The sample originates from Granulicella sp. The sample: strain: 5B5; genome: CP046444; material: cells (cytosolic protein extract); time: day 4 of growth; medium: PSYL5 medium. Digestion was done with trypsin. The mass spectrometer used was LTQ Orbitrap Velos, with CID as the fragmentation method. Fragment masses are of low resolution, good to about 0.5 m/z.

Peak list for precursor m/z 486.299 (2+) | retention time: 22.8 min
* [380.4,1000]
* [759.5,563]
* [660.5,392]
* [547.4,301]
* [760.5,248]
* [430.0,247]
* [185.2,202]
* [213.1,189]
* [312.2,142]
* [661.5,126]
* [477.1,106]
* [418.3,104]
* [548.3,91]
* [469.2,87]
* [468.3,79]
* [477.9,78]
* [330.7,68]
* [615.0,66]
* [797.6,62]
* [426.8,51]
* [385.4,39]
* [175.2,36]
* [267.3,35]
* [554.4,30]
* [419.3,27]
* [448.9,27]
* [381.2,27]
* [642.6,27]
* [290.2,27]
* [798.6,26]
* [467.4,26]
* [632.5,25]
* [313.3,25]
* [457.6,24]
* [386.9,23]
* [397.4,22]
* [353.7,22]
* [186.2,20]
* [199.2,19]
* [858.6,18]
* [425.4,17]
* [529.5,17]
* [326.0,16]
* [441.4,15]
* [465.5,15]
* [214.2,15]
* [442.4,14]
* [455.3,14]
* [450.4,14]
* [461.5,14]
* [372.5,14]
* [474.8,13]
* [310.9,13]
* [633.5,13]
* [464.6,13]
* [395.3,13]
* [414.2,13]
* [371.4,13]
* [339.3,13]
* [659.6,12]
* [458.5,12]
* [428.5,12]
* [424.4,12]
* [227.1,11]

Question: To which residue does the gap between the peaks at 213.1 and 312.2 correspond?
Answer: The spacing of 99.1 matches valine (V), whose residue mass is 99.1.

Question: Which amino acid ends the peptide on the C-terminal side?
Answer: That is arginine (R).

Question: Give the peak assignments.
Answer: 175.2: y1; 185.2: a2; 213.1: b2; 290.2: y2; 312.2: b3; 330.7: y5++; 380.4: y6++; 397.4: a4; 418.3: y3; 419.3: y3 M+1; 430.0: y7++; 477.1: parent-H2O++; 547.4: y4; 548.3: y4 M+1; 554.4: b5; 660.5: y5; 661.5: y5 M+1; 759.5: y6; 760.5: y6 M+1; 797.6: b7; 798.6: b7 M+1

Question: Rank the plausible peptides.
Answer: IVVIEKDR
Probability correct: 0.99

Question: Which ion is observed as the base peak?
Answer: m/z 380.4 is assigned as y6++, that is, the last 6 residues (VIEKDR), charge 2+.

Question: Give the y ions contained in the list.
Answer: y1, y2, y3, y4, y5, y6 and y7.